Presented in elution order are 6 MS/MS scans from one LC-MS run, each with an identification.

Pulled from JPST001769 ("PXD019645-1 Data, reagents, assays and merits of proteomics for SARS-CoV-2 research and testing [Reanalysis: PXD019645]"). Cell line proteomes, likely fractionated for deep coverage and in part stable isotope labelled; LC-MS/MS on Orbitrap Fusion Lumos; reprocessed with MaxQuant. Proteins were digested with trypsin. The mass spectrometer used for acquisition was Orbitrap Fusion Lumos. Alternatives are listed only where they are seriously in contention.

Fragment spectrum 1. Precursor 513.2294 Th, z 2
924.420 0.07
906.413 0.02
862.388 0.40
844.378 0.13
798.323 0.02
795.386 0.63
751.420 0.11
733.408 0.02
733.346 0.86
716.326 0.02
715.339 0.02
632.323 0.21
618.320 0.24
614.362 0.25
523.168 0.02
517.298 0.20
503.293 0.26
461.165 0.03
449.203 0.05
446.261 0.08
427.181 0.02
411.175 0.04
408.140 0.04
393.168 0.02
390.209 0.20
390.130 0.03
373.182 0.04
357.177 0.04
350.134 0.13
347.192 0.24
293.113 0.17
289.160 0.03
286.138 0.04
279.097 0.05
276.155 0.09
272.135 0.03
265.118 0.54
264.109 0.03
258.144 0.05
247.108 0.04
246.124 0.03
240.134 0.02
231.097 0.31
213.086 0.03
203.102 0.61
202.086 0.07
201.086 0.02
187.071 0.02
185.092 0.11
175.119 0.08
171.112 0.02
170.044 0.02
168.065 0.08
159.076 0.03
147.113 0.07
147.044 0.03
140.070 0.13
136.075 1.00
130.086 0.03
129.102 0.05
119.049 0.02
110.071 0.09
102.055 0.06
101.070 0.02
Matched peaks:
* 175.119 = y(1)
* 289.160 = y(2)
* 390.209 = y(3)
* 503.293 = y(4)
* 618.320 = y(5)
* 733.346 = y(6)
* 862.388 = y(7)
* 293.113 = b(2)
* 408.140 = b(3)
* 523.168 = b(4)
* 272.135 = y(2)-NH3
* 373.182 = y(3)-NH3
* 715.339 = y(6)-H2O
* 716.326 = y(6)-NH3
* 844.378 = y(7)-H2O
* 390.130 = b(3)-H2O
* 265.118 = a(2)
* 102.055 = imm(E)
* 136.075 = imm(Y)
Suggested sequence: YEDDITNR (0.99)
PTMs: none
Monoisotopic mass: 1024.4462 Da
Error: -1.9 ppm
Backbone bonds with an ion: 7 of 7
Neutral mass: 1024.444 Da

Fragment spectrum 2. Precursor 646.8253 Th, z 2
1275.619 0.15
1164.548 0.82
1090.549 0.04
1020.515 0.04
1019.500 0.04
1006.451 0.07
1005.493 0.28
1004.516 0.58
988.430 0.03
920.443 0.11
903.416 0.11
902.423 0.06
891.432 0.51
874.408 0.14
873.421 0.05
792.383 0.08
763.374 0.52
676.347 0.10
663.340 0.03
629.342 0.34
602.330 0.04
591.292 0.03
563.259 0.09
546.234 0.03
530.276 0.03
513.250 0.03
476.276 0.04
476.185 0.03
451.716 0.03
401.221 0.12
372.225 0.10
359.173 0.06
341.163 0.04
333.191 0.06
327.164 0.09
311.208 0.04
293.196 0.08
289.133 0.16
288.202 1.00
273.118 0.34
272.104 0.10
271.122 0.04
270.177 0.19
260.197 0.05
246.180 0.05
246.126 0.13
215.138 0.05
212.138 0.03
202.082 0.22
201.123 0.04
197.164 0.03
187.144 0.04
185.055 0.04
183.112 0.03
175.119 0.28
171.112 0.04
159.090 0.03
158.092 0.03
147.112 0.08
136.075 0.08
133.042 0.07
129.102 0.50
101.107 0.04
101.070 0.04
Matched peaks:
* 175.119 = y(1)
* 288.202 = y(2)
* 563.259 = y(4)
* 676.347 = y(5)
* 763.374 = y(6)
* 891.432 = y(7)
* 1004.516 = y(8)
* 1164.548 = y(9)
* 289.133 = b(2)
* 530.276 = b(4)
* 158.092 = y(1)-NH3
* 546.234 = y(4)-NH3
* 873.421 = y(7)-H2O
* 874.408 = y(7)-NH3
* 271.122 = b(2)-H2O
* 272.104 = b(2)-NH3
* 513.250 = b(4)-NH3
* 988.430 = b(8)-NH3
* 101.107 = a(1)
* 183.112 = internal-SL-H2O
* 201.123 = internal-SL
* 101.070 = imm(Q)
* 133.042 = imm(C(cam))
Suggested sequence: KC(+57.02)LQSLC(+57.02)DLR (0.99)
PTMs: carbamidomethylation on C2 and carbamidomethylation on C7
Monoisotopic mass: 1291.6377 Da
Error: -1.3 ppm
Backbone bonds with an ion: 8 of 9
Neutral mass: 1291.636 Da

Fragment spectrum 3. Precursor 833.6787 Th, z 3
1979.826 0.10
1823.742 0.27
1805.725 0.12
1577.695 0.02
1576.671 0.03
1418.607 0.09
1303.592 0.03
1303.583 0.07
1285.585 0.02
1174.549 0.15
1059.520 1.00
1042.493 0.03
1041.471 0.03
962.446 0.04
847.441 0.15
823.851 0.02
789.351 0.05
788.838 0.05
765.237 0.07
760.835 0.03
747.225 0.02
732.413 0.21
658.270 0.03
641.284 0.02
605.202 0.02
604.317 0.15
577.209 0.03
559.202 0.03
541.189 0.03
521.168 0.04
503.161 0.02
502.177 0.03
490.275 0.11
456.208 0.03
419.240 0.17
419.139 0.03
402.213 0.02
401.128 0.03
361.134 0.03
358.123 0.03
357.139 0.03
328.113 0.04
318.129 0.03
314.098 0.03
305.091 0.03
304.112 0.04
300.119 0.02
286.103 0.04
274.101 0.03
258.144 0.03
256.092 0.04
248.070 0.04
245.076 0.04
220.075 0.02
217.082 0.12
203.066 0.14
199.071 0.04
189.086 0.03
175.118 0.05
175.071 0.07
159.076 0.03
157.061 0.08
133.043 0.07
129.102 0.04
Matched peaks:
* 175.118 = y(1)
* 419.240 = y(3)
* 490.275 = y(4)
* 604.317 = y(5)
* 732.413 = y(6)
* 847.441 = y(7)
* 1059.520 = y(9)
* 1174.549 = y(10)
* 1303.592 = y(11)
* 1418.607 = y(12)
* 1576.671 = y(14)
* 788.838 = y(14)++
* 1823.742 = y(16)
* 1979.826 = y(18)
* 203.066 = b(2)
* 304.112 = b(3)
* 419.139 = b(4)
* 577.209 = b(6)
* 402.213 = y(3)-NH3
* 1042.493 = y(9)-NH3
* 1285.585 = y(11)-H2O
* 823.851 = y(15)-NH3++
* 1805.725 = y(16)-H2O
* 286.103 = b(3)-H2O
* 401.128 = b(4)-H2O
* 502.177 = b(5)-H2O
* 559.202 = b(6)-H2O
* 658.270 = b(7)-H2O
* 175.071 = a(2)
* 159.076 = internal-TG
* 189.086 = internal-DT-CO
* 199.071 = internal-DT-H2O
* 217.082 = internal-DT
* 220.075 = internal-C(+57.02)S-CO
* 245.076 = internal-DE
* 248.070 = internal-C(+57.02)S
* 256.092 = internal-DTG-H2O
* 258.144 = internal-TGV
* 274.101 = internal-DTG
* 300.119 = internal-TDT-H2O
* 305.091 = internal-C(+57.02)SG
* 318.129 = internal-TDT
* 328.113 = internal-DPD
* 361.134 = internal-SGTD
* 456.208 = internal-PDDK
* 641.284 = internal-PDDKNA
* 133.043 = imm(C(cam))
Suggested sequence: SDTDTGVC(+57.02)SGTDEDPDDKNAPFR (0.99)
PTMs: carbamidomethylation on C8
Monoisotopic mass: 2498.0140 Da
Error: +0.1 ppm
Backbone bonds with an ion: 17 of 22
Neutral mass: 2498.014 Da

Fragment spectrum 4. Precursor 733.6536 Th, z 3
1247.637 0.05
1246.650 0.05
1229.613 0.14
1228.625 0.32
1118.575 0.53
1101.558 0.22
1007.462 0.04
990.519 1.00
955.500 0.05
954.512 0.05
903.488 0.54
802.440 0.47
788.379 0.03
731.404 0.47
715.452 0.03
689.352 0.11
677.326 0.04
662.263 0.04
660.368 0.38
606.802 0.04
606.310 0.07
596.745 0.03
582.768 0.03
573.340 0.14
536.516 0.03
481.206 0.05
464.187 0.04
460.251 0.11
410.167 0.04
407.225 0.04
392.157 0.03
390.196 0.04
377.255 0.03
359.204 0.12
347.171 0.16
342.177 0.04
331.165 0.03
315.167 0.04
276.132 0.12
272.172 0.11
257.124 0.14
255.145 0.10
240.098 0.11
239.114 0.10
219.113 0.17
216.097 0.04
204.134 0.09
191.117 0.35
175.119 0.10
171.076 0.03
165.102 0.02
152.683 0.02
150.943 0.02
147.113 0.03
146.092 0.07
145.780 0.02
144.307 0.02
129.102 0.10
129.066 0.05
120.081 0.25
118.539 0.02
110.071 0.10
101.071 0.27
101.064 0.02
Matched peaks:
* 147.113 = y(1)
* 204.134 = y(2)
* 390.196 = y(4)
* 677.326 = y(7)
* 1007.462 = y(10)
* 464.187 = b(7)++
* 596.745 = b(9)++
* 662.263 = b(10)++
* 129.102 = y(1)-H2O
* 315.167 = y(3)-H2O
* 101.071 = imm(Q)
* 110.071 = imm(H)
Suggested sequence: KDC(+57.02)C(+57.02)YSIHQMAQMGVGEGK (0.90)
PTMs: carbamidomethylation on C3 and carbamidomethylation on C4
Monoisotopic mass: 2197.9377 Da
Error: +0.6 ppm
Backbone bonds with an ion: 7 of 18
Neutral mass: 2197.939 Da

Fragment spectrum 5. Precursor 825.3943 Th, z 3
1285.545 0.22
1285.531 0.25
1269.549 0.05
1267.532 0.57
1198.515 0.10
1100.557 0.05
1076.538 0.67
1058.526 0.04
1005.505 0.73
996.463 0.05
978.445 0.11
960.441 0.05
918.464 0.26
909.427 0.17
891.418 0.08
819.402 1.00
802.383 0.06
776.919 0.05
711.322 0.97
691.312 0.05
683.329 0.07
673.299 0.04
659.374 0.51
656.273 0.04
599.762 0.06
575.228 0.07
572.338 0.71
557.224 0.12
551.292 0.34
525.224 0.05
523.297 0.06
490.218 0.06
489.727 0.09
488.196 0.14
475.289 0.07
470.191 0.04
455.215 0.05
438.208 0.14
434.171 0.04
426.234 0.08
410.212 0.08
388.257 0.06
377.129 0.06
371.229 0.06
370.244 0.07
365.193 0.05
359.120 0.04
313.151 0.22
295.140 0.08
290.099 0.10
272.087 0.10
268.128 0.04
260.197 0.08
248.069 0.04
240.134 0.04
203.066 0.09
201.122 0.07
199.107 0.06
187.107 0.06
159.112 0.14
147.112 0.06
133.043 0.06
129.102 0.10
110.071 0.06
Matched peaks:
* 147.112 = y(1)
* 260.197 = y(2)
* 388.257 = y(3)
* 475.289 = y(4)
* 572.338 = y(5)
* 659.374 = y(6)
* 819.402 = y(7)
* 410.212 = y(7)++
* 918.464 = y(8)
* 1005.505 = y(9)
* 1076.538 = y(10)
* 187.107 = b(2)
* 438.208 = b(4)
* 551.292 = b(5)
* 711.322 = b(6)
* 909.427 = b(8)
* 455.215 = b(8)++
* 996.463 = b(9)
* 1198.515 = b(11)
* 599.762 = b(11)++
* 1285.545 = b(12)
* 129.102 = y(1)-H2O
* 370.244 = y(3)-H2O
* 371.229 = y(3)-NH3
* 802.383 = y(7)-NH3
* 1058.526 = y(10)-H2O
* 891.418 = b(8)-H2O
* 978.445 = b(9)-H2O
* 489.727 = b(9)-H2O++
* 490.218 = b(9)-NH3++
* 1267.532 = b(12)-H2O
* 691.312 = b(13)-NH3++
* 159.112 = a(2)
* 523.297 = a(5)
* 683.329 = a(6)
* 199.107 = internal-PT
* 201.122 = internal-SL
* 203.066 = internal-SD
* 248.069 = internal-C(+57.02)S
* 272.087 = internal-SSD-H2O
* 290.099 = internal-SSD
* 295.140 = internal-PSQ-H2O
* 313.151 = internal-PSQ
* 365.193 = internal-NHL
* 377.129 = internal-SSDS
* 426.234 = internal-PSQL
* 434.171 = internal-SVC(+57.02)S
* 488.196 = internal-PTSSD
* 525.224 = internal-NHLC(+57.02)
* 575.228 = internal-PTSSDS
* 110.071 = imm(H)
* 133.043 = imm(C(cam))
Suggested sequence: SVNHLC(+57.02)PTSSDSLASVC(+57.02)SPSQLK (0.99)
PTMs: carbamidomethylation on C6 and carbamidomethylation on C17
Monoisotopic mass: 2473.1577 Da
Error: +1.4 ppm
Backbone bonds with an ion: 18 of 22
Neutral mass: 2473.161 Da

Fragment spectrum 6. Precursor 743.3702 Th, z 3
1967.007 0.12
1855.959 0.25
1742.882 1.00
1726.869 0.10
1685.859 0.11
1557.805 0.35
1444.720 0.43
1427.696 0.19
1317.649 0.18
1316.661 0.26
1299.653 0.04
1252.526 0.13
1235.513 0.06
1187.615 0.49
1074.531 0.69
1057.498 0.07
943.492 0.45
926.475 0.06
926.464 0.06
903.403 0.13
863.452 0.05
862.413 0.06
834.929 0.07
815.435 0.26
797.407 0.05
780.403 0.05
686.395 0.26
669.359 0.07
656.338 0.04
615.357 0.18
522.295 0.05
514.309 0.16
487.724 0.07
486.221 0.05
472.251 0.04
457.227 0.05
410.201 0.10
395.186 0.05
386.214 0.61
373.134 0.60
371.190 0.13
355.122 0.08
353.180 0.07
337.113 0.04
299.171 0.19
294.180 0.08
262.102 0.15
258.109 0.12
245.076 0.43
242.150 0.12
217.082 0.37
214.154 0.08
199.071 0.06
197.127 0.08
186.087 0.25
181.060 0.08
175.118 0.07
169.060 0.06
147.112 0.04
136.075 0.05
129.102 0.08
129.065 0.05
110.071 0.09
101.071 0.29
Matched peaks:
* 175.118 = y(1)
* 386.214 = y(3)
* 514.309 = y(4)
* 615.357 = y(5)
* 686.395 = y(6)
* 815.435 = y(7)
* 943.492 = y(8)
* 472.251 = y(8)++
* 1074.531 = y(9)
* 1187.615 = y(10)
* 1316.661 = y(11)
* 1444.720 = y(12)
* 1557.805 = y(13)
* 1685.859 = y(14)
* 1742.882 = y(15)
* 1855.959 = y(16)
* 245.076 = b(2)
* 373.134 = b(3)
* 486.221 = b(4)
* 926.464 = y(8)-NH3
* 1057.498 = y(9)-NH3
* 1427.696 = y(12)-NH3
* 834.929 = y(14)-NH3++
* 1967.007 = y(17)-NH3
* 355.122 = b(3)-H2O
* 217.082 = a(2)
* 186.087 = internal-GQ
* 214.154 = internal-QI-CO
* 242.150 = internal-QI
* 258.109 = internal-EQ
* 299.171 = internal-QIG
* 353.180 = internal-EQI-H2O
* 371.190 = internal-EQI
* 101.071 = imm(Q)
Suggested sequence: DEQIGQLQELMQEATKPNR (0.99)
PTMs: none
Monoisotopic mass: 2227.0903 Da
Error: -0.7 ppm
Backbone bonds with an ion: 16 of 18
Neutral mass: 2227.089 Da